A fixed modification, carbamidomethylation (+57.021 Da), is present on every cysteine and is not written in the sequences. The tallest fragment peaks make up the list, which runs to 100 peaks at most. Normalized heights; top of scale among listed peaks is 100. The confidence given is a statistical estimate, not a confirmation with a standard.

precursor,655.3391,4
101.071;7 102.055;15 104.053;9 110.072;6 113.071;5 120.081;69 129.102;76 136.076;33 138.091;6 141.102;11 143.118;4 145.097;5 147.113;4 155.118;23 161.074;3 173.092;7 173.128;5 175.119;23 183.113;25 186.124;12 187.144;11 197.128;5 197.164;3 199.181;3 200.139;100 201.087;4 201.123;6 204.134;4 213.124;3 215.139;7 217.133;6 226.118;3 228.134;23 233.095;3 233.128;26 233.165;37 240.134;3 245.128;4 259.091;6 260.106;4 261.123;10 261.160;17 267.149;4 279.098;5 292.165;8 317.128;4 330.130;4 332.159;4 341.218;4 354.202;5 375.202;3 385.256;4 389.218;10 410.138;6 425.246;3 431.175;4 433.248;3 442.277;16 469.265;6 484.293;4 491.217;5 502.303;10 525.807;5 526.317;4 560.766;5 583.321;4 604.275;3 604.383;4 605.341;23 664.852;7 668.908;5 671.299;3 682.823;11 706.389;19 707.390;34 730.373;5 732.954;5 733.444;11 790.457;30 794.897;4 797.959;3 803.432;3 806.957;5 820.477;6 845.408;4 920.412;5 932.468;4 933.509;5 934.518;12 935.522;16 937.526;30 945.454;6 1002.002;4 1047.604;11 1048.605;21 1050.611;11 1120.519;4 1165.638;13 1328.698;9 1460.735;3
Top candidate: NLPYKITAEEMYDIFGKYGPIR (0.99)
Modified residues: none; Theoretical neutral mass: 2617.3250 Da; Mass error: +0.9 ppm; Explained intensity: 58%; From protein: Splicing factor 3B subunit 6 (SF3B6, Q9Y3B4); Location: 25-46; Species: Homo sapiens; Stretches of unproven order: N1-L2, P3-K5, T7-E9, G16-K17, P20-I21
Peak assignments:
imm. E: 102.055
imm. M: 104.053
imm. F: 120.081
imm. Y: 136.076
internal TA-CO: 145.097
internal TA: 173.092
y1: 175.119
internal GK: 186.124
internal IT-CO: 187.144
internal IT-H2O: 197.128
a2: 200.139
internal AE: 201.087
internal IT: 215.139
b2: 228.134
internal PY-CO: 233.128
internal IF-CO: 233.165
internal EE: 259.091
internal PY: 261.123
internal IF: 261.160
internal YD: 279.098
internal YK: 292.165
internal AEE: 330.130
y3: 385.256
y10³⁺: 389.218
internal MYD: 410.138
y4-NH3: 425.246
internal TAEE: 431.175
y4: 442.277
y8²⁺: 469.265
internal LPYK: 502.303
y9²⁺: 525.807
y10²⁺: 583.321
y5: 605.341
y11²⁺: 664.852
y12²⁺: 730.373
y7: 790.457
y13²⁺: 794.897
y8: 937.526
y16²⁺: 945.454
y17²⁺: 1002.002
y9: 1050.611
y10: 1165.638
y11: 1328.698

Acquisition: The sample material stems from Homo sapiens. Sample details: material: peripheral blood mononuclear cells; treatment: inflammatory stimulation; extract: nuclear proteins; method: Q Exactive LC-MS/MS. Protease for the digest: trypsin. Fragmentation used: HCD.